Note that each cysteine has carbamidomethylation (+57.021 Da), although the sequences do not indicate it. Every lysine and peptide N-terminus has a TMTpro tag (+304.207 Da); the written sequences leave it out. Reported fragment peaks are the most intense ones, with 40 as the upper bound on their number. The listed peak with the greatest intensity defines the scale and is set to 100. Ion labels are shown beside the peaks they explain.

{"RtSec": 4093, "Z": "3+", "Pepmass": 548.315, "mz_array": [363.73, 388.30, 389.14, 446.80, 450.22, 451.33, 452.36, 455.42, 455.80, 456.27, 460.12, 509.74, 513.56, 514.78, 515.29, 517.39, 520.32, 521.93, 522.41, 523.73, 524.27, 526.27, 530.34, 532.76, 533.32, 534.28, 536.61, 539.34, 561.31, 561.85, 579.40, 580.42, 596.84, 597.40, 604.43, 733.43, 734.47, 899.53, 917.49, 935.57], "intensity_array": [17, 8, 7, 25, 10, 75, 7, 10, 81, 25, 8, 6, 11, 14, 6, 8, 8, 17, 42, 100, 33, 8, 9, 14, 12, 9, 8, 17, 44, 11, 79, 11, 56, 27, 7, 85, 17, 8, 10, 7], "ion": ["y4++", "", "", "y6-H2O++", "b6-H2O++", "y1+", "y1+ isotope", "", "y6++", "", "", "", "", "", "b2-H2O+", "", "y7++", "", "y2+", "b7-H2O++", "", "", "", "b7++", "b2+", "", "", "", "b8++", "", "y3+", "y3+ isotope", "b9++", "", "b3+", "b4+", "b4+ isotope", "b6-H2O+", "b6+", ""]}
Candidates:
1) DLAEPSFGAK | firm, 99%
Modified residues: only the fixed ones | Elemental formula: C62[13C]14H121N13[15N]4O22 | Calculated monoisotopic mass: 1641.9223 Da | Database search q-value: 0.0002 | From protein: serine-type D-Ala-D-Ala carboxypeptidase (KY5_3489c, A0A291QAI1) | Location: 975-984 | Observed mass: 1641.923 Da

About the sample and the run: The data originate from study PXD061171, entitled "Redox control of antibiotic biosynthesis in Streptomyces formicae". Derived from Streptomyces formicae. The sample: material: whole-cell biomass; medium: SFM agar; time: 5 days growth. Cleavage enzyme: trypsin. Peptides were fragmented with CID and the spectra were recorded on Orbitrap Eclipse. Fragment m/z values are accurate only to about 0.5.